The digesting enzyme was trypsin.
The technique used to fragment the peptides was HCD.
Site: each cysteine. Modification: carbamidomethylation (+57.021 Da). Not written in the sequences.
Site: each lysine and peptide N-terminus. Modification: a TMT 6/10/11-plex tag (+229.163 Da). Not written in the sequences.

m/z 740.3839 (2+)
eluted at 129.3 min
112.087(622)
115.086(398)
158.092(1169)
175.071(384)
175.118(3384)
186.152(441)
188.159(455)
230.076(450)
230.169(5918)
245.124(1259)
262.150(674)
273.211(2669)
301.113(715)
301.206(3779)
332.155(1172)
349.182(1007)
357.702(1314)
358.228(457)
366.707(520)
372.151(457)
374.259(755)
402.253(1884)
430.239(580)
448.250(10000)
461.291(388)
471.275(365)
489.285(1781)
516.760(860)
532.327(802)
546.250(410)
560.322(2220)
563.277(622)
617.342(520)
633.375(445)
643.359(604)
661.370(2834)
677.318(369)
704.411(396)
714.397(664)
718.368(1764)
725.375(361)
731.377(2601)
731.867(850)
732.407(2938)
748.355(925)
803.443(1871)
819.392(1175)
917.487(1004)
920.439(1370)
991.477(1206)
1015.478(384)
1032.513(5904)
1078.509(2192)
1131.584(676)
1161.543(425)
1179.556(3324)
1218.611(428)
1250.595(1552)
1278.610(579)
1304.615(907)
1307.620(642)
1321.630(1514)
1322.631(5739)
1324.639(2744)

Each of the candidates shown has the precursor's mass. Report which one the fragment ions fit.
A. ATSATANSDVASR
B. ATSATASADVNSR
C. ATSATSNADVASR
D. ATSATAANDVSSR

D

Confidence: 99%
Matched peaks: 112.09 (Imm-R-17) | 158.09 (y1-17) | 175.07 (SS internal) | 175.12 (y1) | 230.08 (ND internal) | 230.17 (intact tag) | 245.12 (y2-17) | 262.15 (y2) | 273.21 (a1) | 301.11 (AND internal) | 301.21 (b1) | 332.16 (y3-17) | 349.18 (y3) | 372.15 (AAND internal) | 374.26 (a2) | 402.25 (b2) | 430.24 (y4-18) | 448.25 (y4) | 461.29 (a3) | 471.28 (b3-18) | 489.29 (b3) | 532.33 (a4) | 546.25 (y5-17) | 560.32 (b4) | 563.28 (y5) | 633.38 (a5) | 643.36 (b5-18) | 661.37 (b5) | 677.32 (y6) | 704.41 (a6) | 714.40 (b6-18) | 731.38 (p-18^2) | 731.87 (p-17^2) | 732.41 (b6) | 748.36 (y7) | 803.44 (b7) | 819.39 (y8) | 917.49 (b8) | 920.44 (y9) | 991.48 (y10) | 1015.48 (b9-17) | 1032.51 (b9) | 1078.51 (y11) | 1131.58 (b10) | 1161.54 (y12-18) | 1179.56 (y12) | 1218.61 (b11)